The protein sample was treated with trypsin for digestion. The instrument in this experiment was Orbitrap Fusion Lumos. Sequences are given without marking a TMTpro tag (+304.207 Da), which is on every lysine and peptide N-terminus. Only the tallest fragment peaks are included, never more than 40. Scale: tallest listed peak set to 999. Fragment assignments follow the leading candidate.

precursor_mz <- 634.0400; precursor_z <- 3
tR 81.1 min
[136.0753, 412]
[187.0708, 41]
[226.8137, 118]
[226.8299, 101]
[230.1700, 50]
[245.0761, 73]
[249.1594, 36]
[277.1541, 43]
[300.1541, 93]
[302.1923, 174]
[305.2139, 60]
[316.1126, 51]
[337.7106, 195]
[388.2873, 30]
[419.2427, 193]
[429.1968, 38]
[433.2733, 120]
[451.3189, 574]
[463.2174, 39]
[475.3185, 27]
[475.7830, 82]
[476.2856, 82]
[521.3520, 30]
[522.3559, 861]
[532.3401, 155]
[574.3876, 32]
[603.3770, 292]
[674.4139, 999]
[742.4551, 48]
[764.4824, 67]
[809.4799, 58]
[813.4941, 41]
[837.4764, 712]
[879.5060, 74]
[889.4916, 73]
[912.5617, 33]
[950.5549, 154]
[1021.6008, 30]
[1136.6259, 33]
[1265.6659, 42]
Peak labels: 451.3189 = y1 | 522.3559 = y2 | 764.4824 = y4 | 879.5060 = y5 | 433.2733 = b1 | 532.3401 = b2 | 603.3770 = b3 | 674.4139 = b4 | 837.4764 = b5 | 950.5549 = b6 | 1021.6008 = b7 | 1136.6259 = b8 | 1265.6659 = b9 | 809.4799 = a5 | 187.0708 = internal-AD | 245.0761 = internal-DE | 249.1594 = internal-YL-CO | 277.1541 = internal-YL | 300.1541 = internal-LAD | 316.1126 = internal-ADE | 429.1968 = internal-LADE | 463.2174 = internal-YLAD | 136.0753 = Imm-Y | 305.2139 = tag ion
Interpretation: QVAAYLADEIAK
Posterior probability: 99%
Could also be: none
Chemical formula: C74[13C]14H144N16[15N]4O25; Calculated monoisotopic mass: 1899.0963 Da; Precursor mass error: +1.0 ppm; Explained intensity: 79%; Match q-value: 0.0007; Specificity: one end was not made by the enzyme; Order not fixed by the main ion series: none